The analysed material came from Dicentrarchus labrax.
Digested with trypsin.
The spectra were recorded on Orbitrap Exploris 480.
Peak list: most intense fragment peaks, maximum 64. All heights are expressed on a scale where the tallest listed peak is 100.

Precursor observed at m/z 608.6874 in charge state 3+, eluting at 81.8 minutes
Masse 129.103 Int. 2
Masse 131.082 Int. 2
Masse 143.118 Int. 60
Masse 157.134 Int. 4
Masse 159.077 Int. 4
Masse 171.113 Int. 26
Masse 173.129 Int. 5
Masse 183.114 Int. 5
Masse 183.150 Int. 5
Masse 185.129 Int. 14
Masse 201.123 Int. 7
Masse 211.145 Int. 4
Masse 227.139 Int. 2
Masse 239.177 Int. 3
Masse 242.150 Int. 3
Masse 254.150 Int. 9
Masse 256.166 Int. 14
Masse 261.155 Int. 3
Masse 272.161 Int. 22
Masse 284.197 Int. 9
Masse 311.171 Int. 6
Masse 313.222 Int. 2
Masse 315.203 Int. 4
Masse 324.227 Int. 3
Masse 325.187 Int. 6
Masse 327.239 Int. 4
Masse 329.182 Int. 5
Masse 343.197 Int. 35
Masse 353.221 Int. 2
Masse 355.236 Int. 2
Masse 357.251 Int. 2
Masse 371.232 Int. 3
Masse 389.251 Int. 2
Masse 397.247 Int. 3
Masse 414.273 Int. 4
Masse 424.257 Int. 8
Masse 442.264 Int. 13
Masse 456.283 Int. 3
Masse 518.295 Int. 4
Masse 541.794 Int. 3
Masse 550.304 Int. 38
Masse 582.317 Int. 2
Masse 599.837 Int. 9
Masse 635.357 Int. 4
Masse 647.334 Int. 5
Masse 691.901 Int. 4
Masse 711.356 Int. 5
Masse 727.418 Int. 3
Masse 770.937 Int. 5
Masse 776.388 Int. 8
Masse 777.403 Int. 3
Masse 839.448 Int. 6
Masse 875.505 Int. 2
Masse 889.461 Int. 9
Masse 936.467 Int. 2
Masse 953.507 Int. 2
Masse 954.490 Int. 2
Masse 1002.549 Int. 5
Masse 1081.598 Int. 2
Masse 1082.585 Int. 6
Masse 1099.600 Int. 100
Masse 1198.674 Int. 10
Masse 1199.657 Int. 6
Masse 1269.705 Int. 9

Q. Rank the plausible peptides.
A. GIISALAVPLLEEEKNK
Reliability: 0.99

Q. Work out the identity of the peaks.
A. {"y1-H2O": 129.103, "y2++": 131.082, "a2": 143.118, "int AL-CO": 157.134, "int SA": 159.077, "b2": 171.113, "int IS-CO": 173.129, "int IS-H2O": 183.114, "int PL-CO": 183.150, "int AL": 185.129, "int IS": 201.123, "int PL": 211.145, "int ISA-H2O": 254.150, "int ALA": 256.166, "y2": 261.155, "int ISA": 272.161, "b3": 284.197, "int PLL": 324.227, "int SALA": 343.197, "b4-H2O": 353.221, "int ALAV": 355.236, "b4": 371.232, "y3": 389.251, "a5": 414.273, "b5-H2O": 424.257, "b5": 442.264, "y4": 518.295, "y9-NH3++": 541.794, "y9++": 550.304, "int PLLEE": 582.317, "y10++": 599.837, "y11++": 635.357, "y5": 647.334, "y12++": 691.901, "int PLLEEE": 711.356, "y13++": 727.418, "y14++": 770.937, "y6": 776.388, "y16-NH3++": 875.505, "y7": 889.461, "y8": 1002.549, "y9-H2O": 1081.598, "y9-NH3": 1082.585, "y9": 1099.600, "y10": 1198.674, "y11": 1269.705}

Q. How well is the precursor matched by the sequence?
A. By calculation the m/z is 608.6874, which means an error of 0.0 ppm.

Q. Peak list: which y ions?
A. y2, y3, y4, y5, y6, y7, y8, y9, y10, y11, y12, y13 and y14.

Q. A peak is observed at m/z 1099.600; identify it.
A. m/z 1099.600: y9, the last 9 residues (PLLEEEKNK), charge 1+.